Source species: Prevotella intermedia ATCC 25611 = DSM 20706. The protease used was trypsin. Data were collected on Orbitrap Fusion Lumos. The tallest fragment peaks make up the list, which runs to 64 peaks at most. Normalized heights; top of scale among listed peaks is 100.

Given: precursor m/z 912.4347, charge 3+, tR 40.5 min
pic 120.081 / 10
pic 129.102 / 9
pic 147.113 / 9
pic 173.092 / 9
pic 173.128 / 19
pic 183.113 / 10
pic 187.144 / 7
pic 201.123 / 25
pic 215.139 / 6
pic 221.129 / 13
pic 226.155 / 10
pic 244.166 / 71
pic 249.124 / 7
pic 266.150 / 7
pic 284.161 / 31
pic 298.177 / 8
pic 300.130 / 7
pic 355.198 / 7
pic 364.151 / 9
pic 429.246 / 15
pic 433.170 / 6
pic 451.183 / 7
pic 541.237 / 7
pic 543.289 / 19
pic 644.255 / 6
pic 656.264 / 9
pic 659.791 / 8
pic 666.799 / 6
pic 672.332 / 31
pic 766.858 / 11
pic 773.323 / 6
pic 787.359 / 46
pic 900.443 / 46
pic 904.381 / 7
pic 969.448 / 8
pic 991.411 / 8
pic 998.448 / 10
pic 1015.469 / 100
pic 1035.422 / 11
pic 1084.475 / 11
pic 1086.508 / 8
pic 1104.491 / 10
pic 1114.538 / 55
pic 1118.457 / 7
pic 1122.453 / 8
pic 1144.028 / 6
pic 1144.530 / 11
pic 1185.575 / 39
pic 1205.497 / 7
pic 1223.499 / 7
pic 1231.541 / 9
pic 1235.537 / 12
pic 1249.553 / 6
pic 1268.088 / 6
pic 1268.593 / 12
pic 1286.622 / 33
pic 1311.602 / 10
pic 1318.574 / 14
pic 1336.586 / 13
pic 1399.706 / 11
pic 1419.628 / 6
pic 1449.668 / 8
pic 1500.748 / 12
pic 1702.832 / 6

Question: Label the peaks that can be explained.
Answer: F immonium 120.081; y1-H2O 129.102; y1 147.113; internal TA 173.092; a2 173.128; b2-H2O 183.113; internal TL-CO 187.144; b2 201.123; internal TL 215.139; internal TF-CO 221.129; y2-H2O 226.155; y2 244.166; internal TF 249.124; b3-H2O 284.161; internal NGQ 300.130; y3-NH3 355.198; internal TFD 364.151; y4 429.246; internal STFD 451.183; y5 543.289; b13-H2O++ 659.791; y6 672.332; b15-H2O++ 766.858; y7 787.359; y8 900.443; y9-NH3 998.448; y9 1015.469; y21++ 1086.508; b11 1104.491; y10 1114.538; y22++ 1144.028; y22++ 13C 1144.530; y11 1185.575; b12 1235.537; y24++ 1268.088; y24++ 13C 1268.593; y12 1286.622; y25++ 1311.602; b13-H2O 1318.574; b13 1336.586; y13 1399.706; b14 1449.668; y14 1500.748; y16 1702.832

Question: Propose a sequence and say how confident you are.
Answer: ISTFDSGSTHAMTLTAVDLDENGQPK, probability 0.99

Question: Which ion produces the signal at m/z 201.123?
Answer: m/z 201.123 corresponds to b2, i.e. the first 2 residues (IS), charge 1+.